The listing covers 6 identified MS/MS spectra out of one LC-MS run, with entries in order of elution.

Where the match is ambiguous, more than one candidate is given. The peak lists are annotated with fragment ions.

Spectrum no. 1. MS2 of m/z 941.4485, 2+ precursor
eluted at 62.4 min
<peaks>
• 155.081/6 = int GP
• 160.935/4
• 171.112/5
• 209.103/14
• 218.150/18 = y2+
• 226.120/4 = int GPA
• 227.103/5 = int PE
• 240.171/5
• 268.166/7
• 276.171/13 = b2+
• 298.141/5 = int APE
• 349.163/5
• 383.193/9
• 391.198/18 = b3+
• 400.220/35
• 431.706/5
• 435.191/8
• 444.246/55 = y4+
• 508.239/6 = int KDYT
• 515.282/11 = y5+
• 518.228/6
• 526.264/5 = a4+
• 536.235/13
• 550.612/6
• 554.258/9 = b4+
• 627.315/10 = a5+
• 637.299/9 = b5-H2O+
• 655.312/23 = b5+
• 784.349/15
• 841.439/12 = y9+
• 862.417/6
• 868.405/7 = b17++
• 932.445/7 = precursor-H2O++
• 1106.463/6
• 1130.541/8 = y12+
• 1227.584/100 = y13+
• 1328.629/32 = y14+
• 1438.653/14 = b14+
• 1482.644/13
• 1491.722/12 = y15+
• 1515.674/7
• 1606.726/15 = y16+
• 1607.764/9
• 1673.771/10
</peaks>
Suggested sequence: FKDYTPSSDTGPAAPEAK
Match probability: 99%
PTMs: none; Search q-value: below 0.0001; Order not fixed by the main ion series: F1-K2, S7-D9, T10-A13, P15-E16

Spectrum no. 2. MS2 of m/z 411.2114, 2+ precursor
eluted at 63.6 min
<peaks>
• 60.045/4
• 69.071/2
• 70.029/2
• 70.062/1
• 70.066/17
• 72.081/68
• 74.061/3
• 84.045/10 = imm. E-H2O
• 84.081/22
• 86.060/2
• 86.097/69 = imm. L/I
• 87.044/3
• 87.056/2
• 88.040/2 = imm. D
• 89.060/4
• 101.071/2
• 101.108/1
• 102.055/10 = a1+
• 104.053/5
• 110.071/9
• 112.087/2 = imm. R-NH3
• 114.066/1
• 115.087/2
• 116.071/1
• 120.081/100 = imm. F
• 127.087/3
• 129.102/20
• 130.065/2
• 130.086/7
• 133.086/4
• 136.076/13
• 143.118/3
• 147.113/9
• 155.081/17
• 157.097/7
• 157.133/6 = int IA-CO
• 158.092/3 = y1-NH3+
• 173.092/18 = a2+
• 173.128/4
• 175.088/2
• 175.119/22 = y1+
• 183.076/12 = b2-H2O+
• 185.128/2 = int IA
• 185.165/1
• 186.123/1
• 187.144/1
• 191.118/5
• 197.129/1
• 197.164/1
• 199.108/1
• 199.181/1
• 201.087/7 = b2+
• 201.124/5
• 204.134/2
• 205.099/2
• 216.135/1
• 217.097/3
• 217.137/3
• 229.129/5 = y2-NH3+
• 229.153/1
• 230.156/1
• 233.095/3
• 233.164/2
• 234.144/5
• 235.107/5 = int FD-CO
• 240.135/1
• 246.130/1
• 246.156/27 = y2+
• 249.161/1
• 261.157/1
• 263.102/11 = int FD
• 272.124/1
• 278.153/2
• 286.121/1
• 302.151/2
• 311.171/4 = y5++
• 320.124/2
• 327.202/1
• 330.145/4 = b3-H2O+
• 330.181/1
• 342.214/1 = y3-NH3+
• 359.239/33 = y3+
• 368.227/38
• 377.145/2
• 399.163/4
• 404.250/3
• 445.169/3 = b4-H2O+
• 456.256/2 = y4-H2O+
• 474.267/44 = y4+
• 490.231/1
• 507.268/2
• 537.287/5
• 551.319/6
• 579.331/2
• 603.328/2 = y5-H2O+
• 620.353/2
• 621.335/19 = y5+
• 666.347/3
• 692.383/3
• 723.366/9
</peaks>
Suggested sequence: EAFDIAR
Match probability: 99%
PTMs: none; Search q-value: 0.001; Order not fixed by the main ion series: E1-A2
Probably mixed in: VGDFGLSK (2+), giving 147.11 = y1+, 157.10 = b2+, 234.14 = y2+, 272.12 = b3+, 404.25 = y4+, 551.32 = y5+, 666.35 = y6+, 723.37 = y7+

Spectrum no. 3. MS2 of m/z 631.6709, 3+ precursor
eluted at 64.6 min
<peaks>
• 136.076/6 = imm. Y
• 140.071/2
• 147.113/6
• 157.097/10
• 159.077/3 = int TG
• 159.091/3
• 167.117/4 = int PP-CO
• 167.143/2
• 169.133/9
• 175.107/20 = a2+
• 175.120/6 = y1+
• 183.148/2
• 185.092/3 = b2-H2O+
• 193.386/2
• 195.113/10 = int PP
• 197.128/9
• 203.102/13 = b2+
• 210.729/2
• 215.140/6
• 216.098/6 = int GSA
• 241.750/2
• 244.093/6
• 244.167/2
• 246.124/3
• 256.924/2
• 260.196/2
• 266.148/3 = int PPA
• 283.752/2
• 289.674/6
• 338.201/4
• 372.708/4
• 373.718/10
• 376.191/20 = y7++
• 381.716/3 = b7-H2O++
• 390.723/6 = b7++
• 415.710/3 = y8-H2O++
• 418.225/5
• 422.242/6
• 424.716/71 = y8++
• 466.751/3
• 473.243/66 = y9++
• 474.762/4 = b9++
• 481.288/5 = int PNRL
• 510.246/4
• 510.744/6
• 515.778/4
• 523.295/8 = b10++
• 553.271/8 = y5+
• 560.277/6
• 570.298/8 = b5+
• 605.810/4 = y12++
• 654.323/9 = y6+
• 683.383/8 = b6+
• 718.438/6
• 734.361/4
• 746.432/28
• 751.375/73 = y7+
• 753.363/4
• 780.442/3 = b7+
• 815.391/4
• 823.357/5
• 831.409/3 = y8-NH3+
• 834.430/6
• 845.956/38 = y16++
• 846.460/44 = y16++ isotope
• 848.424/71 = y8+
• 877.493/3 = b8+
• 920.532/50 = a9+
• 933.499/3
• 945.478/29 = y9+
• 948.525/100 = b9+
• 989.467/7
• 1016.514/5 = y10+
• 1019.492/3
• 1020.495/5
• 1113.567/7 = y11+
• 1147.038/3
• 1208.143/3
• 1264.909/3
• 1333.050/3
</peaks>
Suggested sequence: TTPNRLPPAPPPTGSAYR
Match probability: 99%
PTMs: none; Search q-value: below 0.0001; Order not fixed by the main ion series: P3-R5, G14-Y17

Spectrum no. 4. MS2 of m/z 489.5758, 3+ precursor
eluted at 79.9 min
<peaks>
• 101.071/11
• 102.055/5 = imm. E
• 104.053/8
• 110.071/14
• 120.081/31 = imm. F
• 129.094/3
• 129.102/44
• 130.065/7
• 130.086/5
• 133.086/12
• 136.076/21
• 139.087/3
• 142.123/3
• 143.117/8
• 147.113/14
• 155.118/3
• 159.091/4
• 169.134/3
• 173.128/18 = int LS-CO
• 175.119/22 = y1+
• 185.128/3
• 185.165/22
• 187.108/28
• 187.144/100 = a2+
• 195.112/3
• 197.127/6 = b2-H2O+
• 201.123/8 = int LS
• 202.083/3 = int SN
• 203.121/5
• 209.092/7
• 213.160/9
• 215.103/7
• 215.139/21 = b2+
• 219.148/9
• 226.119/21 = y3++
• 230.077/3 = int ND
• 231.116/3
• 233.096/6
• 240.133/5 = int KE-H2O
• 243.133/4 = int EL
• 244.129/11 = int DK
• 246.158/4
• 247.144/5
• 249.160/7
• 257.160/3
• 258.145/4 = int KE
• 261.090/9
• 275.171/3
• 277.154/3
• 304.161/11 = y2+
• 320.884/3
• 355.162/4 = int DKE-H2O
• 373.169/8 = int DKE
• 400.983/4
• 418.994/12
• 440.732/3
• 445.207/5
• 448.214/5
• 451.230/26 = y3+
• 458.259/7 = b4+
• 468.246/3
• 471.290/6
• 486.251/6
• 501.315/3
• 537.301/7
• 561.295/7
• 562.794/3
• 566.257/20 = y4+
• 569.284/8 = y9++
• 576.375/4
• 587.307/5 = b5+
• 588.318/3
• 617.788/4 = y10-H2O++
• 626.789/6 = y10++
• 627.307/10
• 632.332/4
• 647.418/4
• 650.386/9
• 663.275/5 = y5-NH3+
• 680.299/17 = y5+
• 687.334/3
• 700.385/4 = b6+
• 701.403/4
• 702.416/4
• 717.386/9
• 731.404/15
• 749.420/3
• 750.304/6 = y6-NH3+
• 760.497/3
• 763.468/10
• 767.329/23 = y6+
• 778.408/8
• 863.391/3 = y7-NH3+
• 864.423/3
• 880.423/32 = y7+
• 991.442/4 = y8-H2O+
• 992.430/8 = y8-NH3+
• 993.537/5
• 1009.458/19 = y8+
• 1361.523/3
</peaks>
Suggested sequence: TLDKELSNDFER
Match probability: 99%
PTMs: none; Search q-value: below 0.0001; Order not fixed by the main ion series: T1-L2

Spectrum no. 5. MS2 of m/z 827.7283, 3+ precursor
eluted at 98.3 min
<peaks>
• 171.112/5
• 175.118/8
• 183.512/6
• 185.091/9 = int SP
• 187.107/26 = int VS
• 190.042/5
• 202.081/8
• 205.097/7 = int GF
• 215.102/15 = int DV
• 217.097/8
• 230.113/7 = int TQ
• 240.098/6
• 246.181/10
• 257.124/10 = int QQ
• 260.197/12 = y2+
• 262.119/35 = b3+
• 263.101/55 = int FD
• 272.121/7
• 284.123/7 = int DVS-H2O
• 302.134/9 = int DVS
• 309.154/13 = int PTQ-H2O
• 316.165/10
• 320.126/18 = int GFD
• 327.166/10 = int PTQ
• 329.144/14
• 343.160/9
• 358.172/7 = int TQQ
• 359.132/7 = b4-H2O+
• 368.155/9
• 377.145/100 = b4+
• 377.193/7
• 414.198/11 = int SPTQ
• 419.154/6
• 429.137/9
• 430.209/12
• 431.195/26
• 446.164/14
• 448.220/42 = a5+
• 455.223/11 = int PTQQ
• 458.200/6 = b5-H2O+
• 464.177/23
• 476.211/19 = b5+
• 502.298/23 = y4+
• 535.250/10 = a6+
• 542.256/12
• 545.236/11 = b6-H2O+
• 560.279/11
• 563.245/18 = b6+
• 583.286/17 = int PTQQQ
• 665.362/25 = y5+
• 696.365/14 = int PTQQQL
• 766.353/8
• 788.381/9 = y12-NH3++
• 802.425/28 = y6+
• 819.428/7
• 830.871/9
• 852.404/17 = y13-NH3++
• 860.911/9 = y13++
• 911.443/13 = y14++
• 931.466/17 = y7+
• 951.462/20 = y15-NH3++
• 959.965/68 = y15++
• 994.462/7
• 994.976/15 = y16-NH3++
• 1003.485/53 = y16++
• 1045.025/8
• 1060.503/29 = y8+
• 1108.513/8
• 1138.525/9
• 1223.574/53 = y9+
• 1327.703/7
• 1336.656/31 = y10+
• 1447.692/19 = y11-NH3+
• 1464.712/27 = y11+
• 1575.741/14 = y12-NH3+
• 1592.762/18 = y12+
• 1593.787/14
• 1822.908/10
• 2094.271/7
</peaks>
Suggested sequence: GGFDVSPTQQQLYEEHYNQIK
Match probability: 99%
PTMs: none; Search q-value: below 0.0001; Order not fixed by the main ion series: G1-F3, N18-Q19, I20-K21

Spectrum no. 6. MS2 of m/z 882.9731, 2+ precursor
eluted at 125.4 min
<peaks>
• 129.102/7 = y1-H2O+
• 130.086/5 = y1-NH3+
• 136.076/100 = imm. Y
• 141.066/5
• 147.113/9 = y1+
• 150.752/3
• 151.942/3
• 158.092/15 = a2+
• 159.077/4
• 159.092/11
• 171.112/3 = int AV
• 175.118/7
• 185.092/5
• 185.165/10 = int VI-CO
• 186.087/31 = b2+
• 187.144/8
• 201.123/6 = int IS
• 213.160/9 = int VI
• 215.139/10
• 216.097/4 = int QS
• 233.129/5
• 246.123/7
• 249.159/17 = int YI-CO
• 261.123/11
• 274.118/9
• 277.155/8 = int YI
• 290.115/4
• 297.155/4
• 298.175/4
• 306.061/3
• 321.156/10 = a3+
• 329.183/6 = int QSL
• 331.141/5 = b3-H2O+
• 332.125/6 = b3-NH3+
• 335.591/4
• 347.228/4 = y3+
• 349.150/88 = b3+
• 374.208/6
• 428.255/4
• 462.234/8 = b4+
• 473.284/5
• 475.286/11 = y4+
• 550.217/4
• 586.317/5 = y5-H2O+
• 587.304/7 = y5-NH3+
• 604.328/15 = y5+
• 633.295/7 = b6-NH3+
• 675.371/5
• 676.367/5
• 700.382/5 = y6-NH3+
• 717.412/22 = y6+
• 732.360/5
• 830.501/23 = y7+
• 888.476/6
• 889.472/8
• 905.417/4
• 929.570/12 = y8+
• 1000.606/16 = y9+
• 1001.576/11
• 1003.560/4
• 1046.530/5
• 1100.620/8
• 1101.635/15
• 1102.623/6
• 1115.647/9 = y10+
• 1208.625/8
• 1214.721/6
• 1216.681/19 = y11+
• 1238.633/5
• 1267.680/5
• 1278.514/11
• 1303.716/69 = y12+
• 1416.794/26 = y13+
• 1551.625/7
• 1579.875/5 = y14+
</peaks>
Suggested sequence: NAYISTDAVILEQSLK
Match probability: 99%
PTMs: none; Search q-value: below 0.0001; Order not fixed by the main ion series: N1-A2, S14-L15

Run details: The sample was prepared from Arabidopsis thaliana. The study asks which proteins are near the Arabidopsis FRIENDLY (FMT) protein during translation, using TurboID proximity labelling. Seedlings expressing Turbo-FMT or the Turbo-YFP control were labelled with biotin, with or without prior cycloheximide to block translation. Biotinylated proteins were purified and identified by LC-MS/MS. Sample details: material: seedlings; time: 8 days growth, 6 h biotin labelling; medium: liquid medium; extract: streptavidin-purified biotinylated proteins, on-bead trypsin digest. The peptides come from proteins digested with trypsin. Note that the instrument was Q Exactive Plus.